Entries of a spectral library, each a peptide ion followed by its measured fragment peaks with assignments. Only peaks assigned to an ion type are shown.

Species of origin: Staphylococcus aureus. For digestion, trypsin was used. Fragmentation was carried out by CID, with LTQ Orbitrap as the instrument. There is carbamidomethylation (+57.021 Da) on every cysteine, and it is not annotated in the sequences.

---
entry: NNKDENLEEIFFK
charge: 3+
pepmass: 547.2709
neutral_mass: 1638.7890
x: [812.420, 683.377, 479.217, 470.705, 414.696, 706.359, 715.302, 406.183, 441.250, 554.334, 463.256, 535.226, 763.381, 600.283, 747.350, 828.386, 925.504, 698.275, 294.181, 358.154, 601.256, 673.814, 406.714, 591.768, 811.358, 541.596, 405.690, 697.847, 794.410, 738.836, 229.093]
I: [100, 91, 41, 35, 33, 32, 32, 27, 24, 23, 21, 16, 14, 12, 9, 9, 9, 9, 9, 9, 9, 8, 8, 7, 7, 7, 6, 6, 5, 5, 5]
assignment: ["y6", "y5", "b8^2", "b8-NH3^2", "b7^2", "y11^2", "b6", "b7-NH3^2", "y3", "y4", "y7^2", "b9-NH3^2", "y12^2", "b10^2", "b12^2", "b7", "y7", "b6-NH3", "y2", "b6^2", "b5", "b11^2", "y6^2", "b10-NH3^2", "b7-NH3", "prec-NH3^3", "b7-H2O^2", "y11-NH3^2", "y6-H2O", "b12-NH3^2", "b2"]
Match confidence: 0.99

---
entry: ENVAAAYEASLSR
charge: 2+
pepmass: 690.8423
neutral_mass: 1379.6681
x: [825.410, 896.446, 967.485, 1038.522, 462.267, 662.347, 538.262, 533.304, 467.225, 556.273, 396.189, 848.380, 919.416, 485.233, 262.151, 375.238, 719.336, 645.318, 702.313]
I: [100, 82, 64, 62, 58, 54, 36, 31, 30, 26, 25, 22, 21, 18, 15, 14, 14, 13, 13]
assignment: ["y7", "y8", "y9", "y10", "y4", "y6", "b6-H2O", "y5", "b5-H2O", "b6", "b4-H2O", "b8", "b9", "b5", "y2", "y3", "b7", "y6-NH3", "b7-NH3"]
Match confidence: 0.99

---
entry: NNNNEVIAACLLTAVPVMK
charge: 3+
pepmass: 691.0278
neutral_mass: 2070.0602
x: [474.275, 573.343, 745.428, 644.380, 858.513, 798.373, 940.446, 1213.560, 668.260, 586.222, 1100.481, 781.344, 869.404, 734.924, 486.305, 1597.813]
I: [100, 54, 43, 27, 19, 11, 9, 8, 6, 4, 4, 3, 3, 3, 3, 3]
assignment: ["y4", "y5", "y7", "y6", "y8", "b7", "b9", "b11", "b6-NH3", "b5", "b10", "b7-NH3", "b8", "y14-NH3^2", "y9^2", "b15"]
Match confidence: 0.99

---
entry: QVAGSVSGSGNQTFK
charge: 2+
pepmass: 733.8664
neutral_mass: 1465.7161
x: [724.861, 925.438, 838.406, 1239.597, 1024.507, 781.382, 694.353, 620.303, 1168.559, 524.285, 426.199, 612.299, 542.293, 395.228, 1156.533, 1111.542, 525.268, 228.134]
I: [100, 53, 23, 17, 10, 9, 9, 7, 7, 4, 4, 4, 3, 3, 3, 3, 2, 2]
assignment: ["prec-H2O^2", "y9", "y8", "y13", "y10", "y7", "y6", "y13^2", "y12", "b6-H2O", "b5-NH3", "b7-NH3", "b6", "y3", "b13-NH3", "y11", "b6-NH3", "b2"]
Match confidence: 0.99